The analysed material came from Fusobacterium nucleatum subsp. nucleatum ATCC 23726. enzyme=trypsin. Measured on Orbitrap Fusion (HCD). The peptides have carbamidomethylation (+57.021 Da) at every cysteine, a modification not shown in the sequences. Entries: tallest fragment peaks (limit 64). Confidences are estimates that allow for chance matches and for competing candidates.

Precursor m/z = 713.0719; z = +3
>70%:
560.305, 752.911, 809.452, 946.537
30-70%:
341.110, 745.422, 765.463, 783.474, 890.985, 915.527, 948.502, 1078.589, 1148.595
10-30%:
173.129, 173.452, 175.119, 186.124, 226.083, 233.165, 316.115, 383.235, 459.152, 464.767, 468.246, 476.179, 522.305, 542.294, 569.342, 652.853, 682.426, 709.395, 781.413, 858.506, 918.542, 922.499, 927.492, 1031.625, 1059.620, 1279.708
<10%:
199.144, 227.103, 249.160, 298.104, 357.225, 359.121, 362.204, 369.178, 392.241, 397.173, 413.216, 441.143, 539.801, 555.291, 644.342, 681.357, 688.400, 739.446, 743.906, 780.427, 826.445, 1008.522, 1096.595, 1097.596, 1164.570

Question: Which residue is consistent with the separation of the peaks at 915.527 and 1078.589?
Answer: The match is tyrosine (Y): gap 163.062, residue mass 163.063.

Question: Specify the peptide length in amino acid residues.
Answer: Residue count: 19.

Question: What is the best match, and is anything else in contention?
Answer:
1. RVEIALTYIYGIGKPTSQK (confidence 99%)

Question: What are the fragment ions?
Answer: [(362.204, "y3"), (560.305, "y5"), (688.400, "y6"), (745.422, "y7"), (858.506, "y8"), (915.527, "y9"), (1078.589, "y10"), (539.801, "y10++"), (569.342, "b5"), (682.426, "b6"), (783.474, "b7"), (392.241, "b7++"), (946.537, "b8"), (1059.620, "b9"), (1279.708, "b11"), (542.294, "y5-H2O"), (765.463, "b7-H2O"), (383.235, "b7-H2O++"), (464.767, "b8-H2O++"), (357.225, "a3"), (918.542, "a8"), (1031.625, "a9"), (186.124, "internal-GK")]
Likely also present: ENDYLSIRPEIGTELAYR (3+, m/z 713.70): y1 175.119, b3 359.121, y4 522.305, y8 922.499, y10 1148.595